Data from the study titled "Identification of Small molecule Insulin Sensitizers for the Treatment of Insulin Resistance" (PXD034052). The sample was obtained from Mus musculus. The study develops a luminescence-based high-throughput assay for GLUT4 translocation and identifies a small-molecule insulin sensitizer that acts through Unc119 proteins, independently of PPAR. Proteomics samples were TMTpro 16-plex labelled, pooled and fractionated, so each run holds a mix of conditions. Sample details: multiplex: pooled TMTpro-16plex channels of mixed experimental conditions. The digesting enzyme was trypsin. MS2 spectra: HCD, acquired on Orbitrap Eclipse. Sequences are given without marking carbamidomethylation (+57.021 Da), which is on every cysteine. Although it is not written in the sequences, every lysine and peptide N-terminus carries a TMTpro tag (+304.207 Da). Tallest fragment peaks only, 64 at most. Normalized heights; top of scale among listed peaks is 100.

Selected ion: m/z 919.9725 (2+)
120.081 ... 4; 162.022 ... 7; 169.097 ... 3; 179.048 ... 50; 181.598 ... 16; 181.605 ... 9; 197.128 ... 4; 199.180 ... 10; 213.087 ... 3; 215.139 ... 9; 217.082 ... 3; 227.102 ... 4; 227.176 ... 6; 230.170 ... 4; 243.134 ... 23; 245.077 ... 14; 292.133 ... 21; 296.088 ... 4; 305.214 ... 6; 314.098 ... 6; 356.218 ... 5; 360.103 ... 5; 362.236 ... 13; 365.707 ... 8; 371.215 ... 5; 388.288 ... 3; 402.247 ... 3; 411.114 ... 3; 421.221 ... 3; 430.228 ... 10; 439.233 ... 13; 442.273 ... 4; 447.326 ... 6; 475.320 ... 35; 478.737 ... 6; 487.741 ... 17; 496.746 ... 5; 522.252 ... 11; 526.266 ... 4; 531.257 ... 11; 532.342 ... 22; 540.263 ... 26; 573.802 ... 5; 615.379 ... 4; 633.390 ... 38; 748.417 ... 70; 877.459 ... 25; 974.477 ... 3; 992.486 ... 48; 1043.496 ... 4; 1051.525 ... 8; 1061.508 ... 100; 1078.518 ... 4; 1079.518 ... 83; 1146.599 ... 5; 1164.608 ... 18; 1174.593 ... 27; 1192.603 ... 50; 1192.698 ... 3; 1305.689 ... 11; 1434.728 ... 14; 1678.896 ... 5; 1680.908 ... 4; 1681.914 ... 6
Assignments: 1061.508: b8-H2O, 1079.518: b8, 748.417: b5, 1192.603: b9, 179.048: y1, 992.486: b7, 633.390: b4, 475.320: b2, 1174.593: b9-H2O, 877.459: b6, 243.134: internal-IE, 532.342: b3, 292.133: y2, 1164.608: a9, 1434.728: b11, 245.077: internal-DE, 362.236: b1, 1305.689: b10, 199.180: internal-LI-CO, 215.139: internal-IE-CO, 1051.525: a8, 305.214: cleaved tag, 227.176: internal-LI, 447.326: a2, 360.103: internal-DED, 356.218: internal-LIE, 615.379: b4-H2O, 217.082: internal-TD, 974.477: b7-H2O
Assignment: GLGTDEDSLIEIIC
Confidence in the match: 99%
Mods: only the fixed ones | Calculated monoisotopic mass: 1837.9304 Da | Mass error: +0.0 ppm | Explained intensity: 76% | Backbone bonds with an ion: 13 of 13 | Source protein: Annexin A2 (Anxa2, P07356) | Protein positions: 120-133 | Species: Mus musculus | Stretches of unproven order: none